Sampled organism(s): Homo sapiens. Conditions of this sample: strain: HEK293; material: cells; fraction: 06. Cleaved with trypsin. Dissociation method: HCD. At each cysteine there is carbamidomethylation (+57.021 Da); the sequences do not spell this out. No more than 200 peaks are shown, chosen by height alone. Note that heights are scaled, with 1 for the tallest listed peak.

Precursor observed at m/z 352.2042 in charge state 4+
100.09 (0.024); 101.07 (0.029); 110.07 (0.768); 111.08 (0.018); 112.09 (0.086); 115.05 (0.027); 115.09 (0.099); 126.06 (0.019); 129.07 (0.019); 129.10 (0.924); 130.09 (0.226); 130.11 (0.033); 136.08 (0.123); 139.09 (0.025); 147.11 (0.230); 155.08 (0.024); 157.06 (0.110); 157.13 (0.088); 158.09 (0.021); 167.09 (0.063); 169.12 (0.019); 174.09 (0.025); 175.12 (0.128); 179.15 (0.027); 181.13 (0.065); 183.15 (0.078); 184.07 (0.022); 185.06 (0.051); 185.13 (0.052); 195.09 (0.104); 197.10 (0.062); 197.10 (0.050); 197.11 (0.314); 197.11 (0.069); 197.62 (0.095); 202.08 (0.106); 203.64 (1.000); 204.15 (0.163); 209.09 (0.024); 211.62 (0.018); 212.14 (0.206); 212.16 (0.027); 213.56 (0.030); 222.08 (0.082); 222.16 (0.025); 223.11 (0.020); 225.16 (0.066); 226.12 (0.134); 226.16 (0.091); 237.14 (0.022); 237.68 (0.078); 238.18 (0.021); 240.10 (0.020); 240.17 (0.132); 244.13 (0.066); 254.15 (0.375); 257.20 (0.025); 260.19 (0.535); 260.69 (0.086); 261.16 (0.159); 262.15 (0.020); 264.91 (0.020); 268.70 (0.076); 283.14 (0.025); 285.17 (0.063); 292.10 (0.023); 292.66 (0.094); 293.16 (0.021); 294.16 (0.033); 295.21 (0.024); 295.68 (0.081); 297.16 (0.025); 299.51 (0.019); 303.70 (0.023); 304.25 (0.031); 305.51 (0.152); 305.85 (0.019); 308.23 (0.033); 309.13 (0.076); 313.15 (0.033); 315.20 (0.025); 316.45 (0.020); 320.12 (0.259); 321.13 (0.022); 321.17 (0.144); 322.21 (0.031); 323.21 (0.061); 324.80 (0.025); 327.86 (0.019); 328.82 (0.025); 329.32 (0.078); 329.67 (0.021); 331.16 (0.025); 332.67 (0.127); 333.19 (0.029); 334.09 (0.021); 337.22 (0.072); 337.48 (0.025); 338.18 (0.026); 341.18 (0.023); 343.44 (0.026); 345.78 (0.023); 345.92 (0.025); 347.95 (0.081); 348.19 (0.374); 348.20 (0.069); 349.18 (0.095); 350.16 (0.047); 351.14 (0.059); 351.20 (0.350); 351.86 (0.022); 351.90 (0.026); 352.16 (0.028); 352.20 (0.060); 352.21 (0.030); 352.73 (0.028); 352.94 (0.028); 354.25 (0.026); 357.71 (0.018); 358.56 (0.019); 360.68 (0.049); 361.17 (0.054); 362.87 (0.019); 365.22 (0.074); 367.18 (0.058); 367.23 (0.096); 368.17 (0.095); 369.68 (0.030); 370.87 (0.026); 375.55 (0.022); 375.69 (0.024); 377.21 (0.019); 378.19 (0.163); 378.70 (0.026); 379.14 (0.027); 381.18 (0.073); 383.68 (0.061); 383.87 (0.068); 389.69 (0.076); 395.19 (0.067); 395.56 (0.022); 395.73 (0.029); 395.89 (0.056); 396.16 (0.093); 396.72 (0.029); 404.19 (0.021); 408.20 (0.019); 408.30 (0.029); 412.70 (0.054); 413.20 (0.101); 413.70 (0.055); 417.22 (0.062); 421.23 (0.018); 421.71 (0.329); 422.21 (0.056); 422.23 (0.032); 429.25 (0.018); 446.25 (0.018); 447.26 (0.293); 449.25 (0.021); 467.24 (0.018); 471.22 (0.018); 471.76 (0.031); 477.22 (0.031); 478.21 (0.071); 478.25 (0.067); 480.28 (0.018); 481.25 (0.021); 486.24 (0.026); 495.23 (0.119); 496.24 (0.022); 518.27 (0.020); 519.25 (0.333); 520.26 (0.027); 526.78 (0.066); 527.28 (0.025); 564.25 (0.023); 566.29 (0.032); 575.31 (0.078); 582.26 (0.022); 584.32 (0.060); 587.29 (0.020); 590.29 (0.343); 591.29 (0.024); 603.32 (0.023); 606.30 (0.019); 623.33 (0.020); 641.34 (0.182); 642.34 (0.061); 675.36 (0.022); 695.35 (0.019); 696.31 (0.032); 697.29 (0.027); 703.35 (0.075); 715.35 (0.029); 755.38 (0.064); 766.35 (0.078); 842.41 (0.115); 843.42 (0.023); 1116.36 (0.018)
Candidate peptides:
1. KKPPLSNGHVSNK 99%
Chemical formula: C61H104N20O18
Error: +2.8 ppm
Protein match: Integrator complex subunit 15 (INTS15, Q96N11)
Protein's organism: Homo sapiens
Observed mass: 1404.788 Da
Order not fixed by the main ion series: none
Fragment ions: 110.07 -> immonium H; 111.08 -> immonium H iso1; 129.10 -> b2++; 130.09 -> y1-NH3; 147.11 -> y1; 169.12 -> b3-NH3++; 226.16 -> b4++; 240.17 -> b2-NH3; 244.13 -> y2-NH3; 257.20 -> b2; 261.16 -> y2; 292.66 -> y5++; 293.16 -> y5++ iso1; 294.16 -> int. GHV; 309.13 -> int. NGH; 321.17 -> y6++; 323.21 -> int. KPP; 331.16 -> y3-NH3; 337.22 -> b3-NH3; 347.95 -> parent-NH3++++; 348.19 -> y3; 348.20 -> parent-NH3++++ iso1; 354.25 -> b3; 369.68 -> y7-NH3++; 378.19 -> y7++; 378.70 -> y7++ iso1; 383.87 -> y11+++; 396.16 -> int. SNGH; 408.20 -> int. NGHV; 412.70 -> y8-H2O++; 413.20 -> y8-NH3++; 413.70 -> y8-NH3++ iso1; 421.71 -> y8++; 422.21 -> y8++ iso1; 429.25 -> y4-H2O; 447.26 -> y4; 471.76 -> b9-NH3++; 478.25 -> y9++; 480.28 -> b9++; 518.27 -> y10-NH3++; 526.78 -> y10++; 527.28 -> y10++ iso1; 566.29 -> int. PPLSNG; 575.31 -> y11++; 584.32 -> y5; 606.30 -> int. PLSNGH; 623.33 -> y6-H2O; 641.34 -> y6; 642.34 -> y6 iso1; 755.38 -> y7; 842.41 -> y8; 843.42 -> y8 iso1